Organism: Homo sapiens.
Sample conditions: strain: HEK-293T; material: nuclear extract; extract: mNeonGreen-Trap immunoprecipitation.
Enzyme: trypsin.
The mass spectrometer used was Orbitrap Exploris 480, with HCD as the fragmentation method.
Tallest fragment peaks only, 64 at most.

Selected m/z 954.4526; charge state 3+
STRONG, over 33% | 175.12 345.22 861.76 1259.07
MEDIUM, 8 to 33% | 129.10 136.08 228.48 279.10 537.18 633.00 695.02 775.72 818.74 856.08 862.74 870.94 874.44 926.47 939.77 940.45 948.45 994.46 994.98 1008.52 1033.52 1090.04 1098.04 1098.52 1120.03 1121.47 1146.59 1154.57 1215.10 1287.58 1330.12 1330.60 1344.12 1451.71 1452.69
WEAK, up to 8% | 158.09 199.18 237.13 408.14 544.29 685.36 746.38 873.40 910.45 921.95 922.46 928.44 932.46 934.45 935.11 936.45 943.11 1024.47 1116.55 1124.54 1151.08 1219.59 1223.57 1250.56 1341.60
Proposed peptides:
1. YDEELEGERPHSFRLEQGGTADGLR (confidence 90%)
Mods: none; Molecular formula: C121H185N37O44; Calculated monoisotopic mass: 2860.3376 Da; Bonds covered: 10 of 24; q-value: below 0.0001; Organism: Homo sapiens; Observed mass: 2860.336 Da; Order taken from the database: Y1-D2, L5-R9, P10-R14, L15-E16, G18-D22
Peaks accounted for: y1 at 175.12, y3 at 345.22, y8 at 746.38, y9 at 874.44, y11 at 1116.55, y16++ at 870.94, y22+++ at 818.74, y23+++ at 861.76, b2 at 279.10, b3 at 408.14, b4 at 537.18, b9 at 1121.47, b14++ at 873.40, b16++ at 994.46, b22++ at 1259.07, b23++ at 1287.58, b24++ at 1344.12, y1-NH3 at 158.09, y19-NH3++ at 1033.52, y20-NH3++ at 1098.04, y21-NH3++ at 1154.57, b22-NH3++ at 1250.56, precursor-H2O+++ at 948.45, immonium Y at 136.08